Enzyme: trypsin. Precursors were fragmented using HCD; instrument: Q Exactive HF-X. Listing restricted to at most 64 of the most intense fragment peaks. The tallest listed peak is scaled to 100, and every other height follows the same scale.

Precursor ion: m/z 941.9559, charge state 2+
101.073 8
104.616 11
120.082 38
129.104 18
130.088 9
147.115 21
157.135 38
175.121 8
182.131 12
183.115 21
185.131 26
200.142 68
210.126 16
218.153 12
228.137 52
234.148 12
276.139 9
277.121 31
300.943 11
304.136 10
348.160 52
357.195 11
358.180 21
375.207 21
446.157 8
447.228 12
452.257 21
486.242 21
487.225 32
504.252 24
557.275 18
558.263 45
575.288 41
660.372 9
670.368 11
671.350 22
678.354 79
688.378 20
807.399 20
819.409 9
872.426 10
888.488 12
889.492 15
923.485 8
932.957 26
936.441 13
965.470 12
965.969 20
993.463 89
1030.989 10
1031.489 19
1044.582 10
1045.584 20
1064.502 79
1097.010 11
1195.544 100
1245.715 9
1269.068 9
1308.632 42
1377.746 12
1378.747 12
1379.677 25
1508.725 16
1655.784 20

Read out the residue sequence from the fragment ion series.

The precursor at m/z 941.9559 with charge 2+ has a neutral mass of 1881.897 Da.

For the y series, read from the C-terminus and start from water plus a proton (19.018):
y1 147.115: +128.097 = K
y2 218.153: +71.038 = A
y4 452.257: +234.104 = a gap that fits A + Y, or F + S, or H + P (order open)
y6 678.354: +226.097 = a gap that fits E + P (order open)
y7 807.399: +129.045 = E
y8 936.441: +129.042 = E
y9 993.463: +57.022 = G
y10 1064.502: +71.039 = A
y11 1195.544: +131.042 = M
y12 1308.632: +113.088 = L/I
y13 1379.677: +71.045 = A
y14 1508.725: +129.048 = E
y15 1655.784: +147.059 = F
Remainder from the last y ion to MH+: 227.12 = a gap that fits A + R, or L/I + N, or Q + V (order open)

The b series is read from the N-terminus and starts from a proton (1.007):
b2 228.137: +227.130 = a gap that fits A + R, or L/I + N, or Q + V (order open)
b3 375.207: +147.070 = F
b4 504.252: +129.045 = E
b5 575.288: +71.036 = A
b6 688.378: +113.090 = L/I
b7 819.409: +131.031 = M

These singly charged ions give only part of the sequence: [227.130]FEALMAGEE[226.097][234.104]AK. Mass does not tell L from I, so L stands for either.

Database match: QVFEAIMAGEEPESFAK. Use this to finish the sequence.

227.130 = QV (calculated 227.127)
226.097 = PE (calculated 226.095)
234.104 = SF (calculated 234.100)
The whole peptide comes to 1881.882 Da, against 1881.897 measured.

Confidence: 90%
Peak identities:
147.115,y1
218.153,y2
452.257,y4
678.354,y6
807.399,y7
936.441,y8
993.463,y9
1064.502,y10
1195.544,y11
1308.632,y12
1379.677,y13
1508.725,y14
1655.784,y15
228.137,b2
375.207,b3
504.252,b4
575.288,b5
688.378,b6
819.409,b7
129.104,y1-18
130.088,y1-17
210.126,b2-18
357.195,b3-18
358.180,b3-17
486.242,b4-18
487.225,b4-17
557.275,b5-18
558.263,b5-17
670.368,b6-18
671.350,b6-17
101.073,a1
200.142,a2
932.957,precursor-18^2+
157.135,internal AI-28
185.131,internal AI
277.121,internal FE
348.160,internal FEA
447.228,internal VFEA
120.082,Imm-F